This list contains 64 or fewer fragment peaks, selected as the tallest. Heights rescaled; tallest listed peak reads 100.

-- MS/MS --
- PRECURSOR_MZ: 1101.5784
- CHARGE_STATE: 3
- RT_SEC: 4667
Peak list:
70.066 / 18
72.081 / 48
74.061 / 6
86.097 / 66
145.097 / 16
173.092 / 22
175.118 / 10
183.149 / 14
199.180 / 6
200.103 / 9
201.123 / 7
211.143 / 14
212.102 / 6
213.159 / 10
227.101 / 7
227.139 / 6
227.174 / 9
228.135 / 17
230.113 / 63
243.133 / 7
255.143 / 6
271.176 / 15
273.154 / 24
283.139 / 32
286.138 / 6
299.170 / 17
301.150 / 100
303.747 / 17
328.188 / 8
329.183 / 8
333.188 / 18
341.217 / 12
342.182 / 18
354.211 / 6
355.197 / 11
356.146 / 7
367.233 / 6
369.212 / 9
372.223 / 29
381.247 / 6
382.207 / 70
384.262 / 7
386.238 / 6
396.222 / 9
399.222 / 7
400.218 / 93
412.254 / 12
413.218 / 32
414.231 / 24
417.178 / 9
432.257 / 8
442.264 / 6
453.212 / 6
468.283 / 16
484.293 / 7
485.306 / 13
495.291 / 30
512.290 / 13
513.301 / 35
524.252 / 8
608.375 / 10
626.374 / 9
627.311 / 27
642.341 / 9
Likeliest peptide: TAGAVILEPIMAVDIVVPEENLGDVMGHVSAR
Confidence in the match: fairly high, 90%
Error: +2.5 ppm
Backbone bonds with an ion: 8 of 31
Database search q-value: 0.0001
Protein's organism: Fructobacillus tropaeoli
Precursor neutral mass: 3301.713 Da
Residues the ladder does not order: T1-A2, L7-H28, S30-A31
Explained peaks: y1 +R 175.118 | y3 +SA 333.188 | y4 +V 432.257 | b2 +TA 173.092 | b3 +G 230.113 | b4 +A 301.150 | b5 +V 400.218 | b6 +I 513.301 | b3-H2O 212.102 | b4-H2O 283.139 | b5-H2O 382.207 | b6-H2O 495.291 | b7-H2O 608.375 | a1 74.061 | a2 145.097 | a4 273.154 | a5 372.223 | a6 485.306 | int(PI-CO) 183.149 | int(IL-CO) 199.180 | int(AGA) 200.103 | int(PI) 211.143 | int(VI) 213.159 | int(EP) 227.101 | int(IL) 227.174 | int(NL) 228.135 | int(LE) 243.133 | int(AVD) 286.138 | int(AGAV) 299.170 | int(VDI) 328.188 | int(GAVI) 341.217 | int(PIM) 342.182 | int(PEE) 356.146 | int(AVDI) 399.222 | int(PIMA) 413.218 | int(MAVD) 417.178 | int(PIMAV) 512.290 | int(PIMAVD) 627.311 | imm P 70.066 | imm V 72.081 | imm L/I 86.097

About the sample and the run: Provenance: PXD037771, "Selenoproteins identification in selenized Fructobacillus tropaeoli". Sample from Fructobacillus tropaeoli. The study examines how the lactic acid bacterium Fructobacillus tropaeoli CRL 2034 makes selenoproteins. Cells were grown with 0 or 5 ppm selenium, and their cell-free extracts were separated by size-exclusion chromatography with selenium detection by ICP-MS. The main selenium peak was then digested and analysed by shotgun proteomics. Sample conditions: strain: CRL 2034; material: cell-free extract; medium: MRSf; time: 24 h growth; extract: size-exclusion chromatography selenium peak fraction, trypsin digest. Peptides were generated by digestion with trypsin. Setup: Q Exactive HF, HCD.